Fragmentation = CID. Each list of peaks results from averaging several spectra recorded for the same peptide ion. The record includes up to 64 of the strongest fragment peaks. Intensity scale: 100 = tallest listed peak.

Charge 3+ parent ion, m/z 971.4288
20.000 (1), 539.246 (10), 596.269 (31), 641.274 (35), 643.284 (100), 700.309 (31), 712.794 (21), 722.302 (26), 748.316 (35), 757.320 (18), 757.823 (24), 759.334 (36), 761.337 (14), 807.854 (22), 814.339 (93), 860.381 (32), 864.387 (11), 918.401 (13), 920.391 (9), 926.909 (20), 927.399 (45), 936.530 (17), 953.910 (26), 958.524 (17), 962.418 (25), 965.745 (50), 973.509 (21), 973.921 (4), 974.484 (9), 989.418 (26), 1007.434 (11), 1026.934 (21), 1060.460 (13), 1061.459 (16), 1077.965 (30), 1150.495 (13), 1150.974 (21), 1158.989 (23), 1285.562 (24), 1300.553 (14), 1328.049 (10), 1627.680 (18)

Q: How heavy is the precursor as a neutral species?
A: In daltons, 2911.265, from (m/z − 1.00728) × 3.

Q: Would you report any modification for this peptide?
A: None.

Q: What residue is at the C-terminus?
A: Arginine, symbol R.

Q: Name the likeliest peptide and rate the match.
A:
  TRPEESYGSAGYGSANPQAETYGSGYGR | 99%

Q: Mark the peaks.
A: 539.246 -> y5, 596.269 -> y6, 641.274 -> b12-NH3(2+), 643.284 -> y12(2+), 700.309 -> b6, 712.794 -> b14-H2O(2+), 748.316 -> b15-H2O(2+), 757.320 -> b15(2+), 757.823 -> b15(2+)+i, 759.334 -> y7, 807.854 -> y16(2+), 814.339 -> b16(2+), 860.381 -> y8, 918.401 -> b18-NH3(2+), 920.391 -> b8, 926.909 -> b18(2+), 953.910 -> b19-NH3(2+), 962.418 -> b19(2+), 965.745 -> p-NH3(3+), 989.418 -> y9, 1007.434 -> b9, 1026.934 -> b20(2+), 1060.460 -> y10, 1061.459 -> b10-NH3, 1150.495 -> y23(2+), 1158.989 -> b22(2+), 1285.562 -> y12, 1328.049 -> y26(2+), 1627.680 -> b16

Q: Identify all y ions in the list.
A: y5, y6, y7, y8, y9, y10, y12, y16, y23 and y26.

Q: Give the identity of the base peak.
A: m/z 643.284 represents y12(2+), namely the last 12 residues (PQAETYGSGYGR), charge 2+.